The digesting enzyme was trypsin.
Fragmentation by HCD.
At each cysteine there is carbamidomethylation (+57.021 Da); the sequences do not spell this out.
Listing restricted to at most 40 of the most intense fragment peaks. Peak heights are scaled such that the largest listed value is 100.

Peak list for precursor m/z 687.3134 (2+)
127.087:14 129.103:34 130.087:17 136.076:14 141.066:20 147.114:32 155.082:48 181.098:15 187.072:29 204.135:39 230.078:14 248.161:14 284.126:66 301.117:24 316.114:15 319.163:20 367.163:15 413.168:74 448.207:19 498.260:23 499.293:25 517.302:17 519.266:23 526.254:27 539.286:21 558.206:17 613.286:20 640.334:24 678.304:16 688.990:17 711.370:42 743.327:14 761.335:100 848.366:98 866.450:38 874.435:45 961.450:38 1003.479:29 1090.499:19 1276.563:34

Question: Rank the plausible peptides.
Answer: PGEELSPTDEN(deam)GK - 99%

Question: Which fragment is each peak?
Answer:
  147.114 y1
  204.135 y2
  319.163 y3
  448.207 y4
  761.335 y7
  848.366 y8
  961.450 y9
  1090.499 y10
  1276.563 y12
  155.082 b2
  284.126 b3
  413.168 b4
  526.254 b5
  613.286 b6
  129.103 y1-H2O
  130.087 y1-NH3
  743.327 y7-H2O
  127.087 a2
  498.260 a5
  678.304 precursor-H2O^2+
  187.072 int(GE)
  316.114 int(GEE)
  558.206 int(PTDEN(deam))

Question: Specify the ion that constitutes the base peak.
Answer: The ion y7 gives the peak at m/z 761.335; it corresponds to the last 7 residues (PTDENGK), charge 1+.